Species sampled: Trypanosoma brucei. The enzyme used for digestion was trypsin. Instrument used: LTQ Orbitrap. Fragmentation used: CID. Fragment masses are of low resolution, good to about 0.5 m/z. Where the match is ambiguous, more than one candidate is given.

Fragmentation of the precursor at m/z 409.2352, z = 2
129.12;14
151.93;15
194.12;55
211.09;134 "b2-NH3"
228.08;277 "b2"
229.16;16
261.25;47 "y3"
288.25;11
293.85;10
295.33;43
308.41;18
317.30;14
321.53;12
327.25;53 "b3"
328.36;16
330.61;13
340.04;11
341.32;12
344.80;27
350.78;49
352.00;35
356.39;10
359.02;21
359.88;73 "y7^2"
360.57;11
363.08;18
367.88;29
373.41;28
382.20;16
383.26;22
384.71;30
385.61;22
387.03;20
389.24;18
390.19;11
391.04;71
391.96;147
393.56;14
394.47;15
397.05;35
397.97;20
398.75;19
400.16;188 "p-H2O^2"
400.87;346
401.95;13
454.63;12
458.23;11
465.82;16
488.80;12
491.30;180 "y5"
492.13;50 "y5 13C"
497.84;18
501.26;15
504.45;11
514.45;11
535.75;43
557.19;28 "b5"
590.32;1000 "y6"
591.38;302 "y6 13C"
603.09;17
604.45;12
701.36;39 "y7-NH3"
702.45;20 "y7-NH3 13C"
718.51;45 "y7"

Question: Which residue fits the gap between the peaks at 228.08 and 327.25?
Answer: They sit 99.17 apart, and that matches valine (V) (residue mass 99.07).

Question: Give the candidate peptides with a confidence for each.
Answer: VQVMVGGK (near certain, 99%)

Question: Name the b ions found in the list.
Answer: b2, b3 and b5.

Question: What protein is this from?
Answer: Glucose-regulated protein 78, putative (Tb11.02.5450, Q384Q5), residues 132 to 139.

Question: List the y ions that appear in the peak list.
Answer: y3, y5, y6 and y7.

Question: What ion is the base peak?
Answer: The peak at m/z 590.32 comes from y6, that is, the last 6 residues (VMVGGK), charge 1+.